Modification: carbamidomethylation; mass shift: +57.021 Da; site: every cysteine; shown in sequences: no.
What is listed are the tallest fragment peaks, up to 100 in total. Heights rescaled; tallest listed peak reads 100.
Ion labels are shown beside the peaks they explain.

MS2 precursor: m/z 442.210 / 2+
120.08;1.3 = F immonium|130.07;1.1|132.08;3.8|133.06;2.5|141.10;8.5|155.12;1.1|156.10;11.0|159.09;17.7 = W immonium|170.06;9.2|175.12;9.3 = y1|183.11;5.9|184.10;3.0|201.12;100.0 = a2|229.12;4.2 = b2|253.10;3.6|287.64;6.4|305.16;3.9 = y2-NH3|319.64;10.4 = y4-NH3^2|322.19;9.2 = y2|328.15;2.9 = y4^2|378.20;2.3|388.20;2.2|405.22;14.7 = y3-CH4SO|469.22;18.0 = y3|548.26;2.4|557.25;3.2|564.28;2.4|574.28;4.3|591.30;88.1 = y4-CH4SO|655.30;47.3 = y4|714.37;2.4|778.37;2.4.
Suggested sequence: DIWM[Oxidation]FR (confidence 0.95)
Mods: oxidation on M4
Monoisotopic mass: 882.4058 Da
Intensity explained: 81%
Bond coverage: 4 of 5
Protein: Phytanoyl-CoA dioxygenase, peroxisomal (PHYH, O14832)
Residues the ladder does not order: D1-I2

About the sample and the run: Sample: Homo sapiens. Proteins were subjected to digestion with trypsin. How were the ions fragmented? By HCD.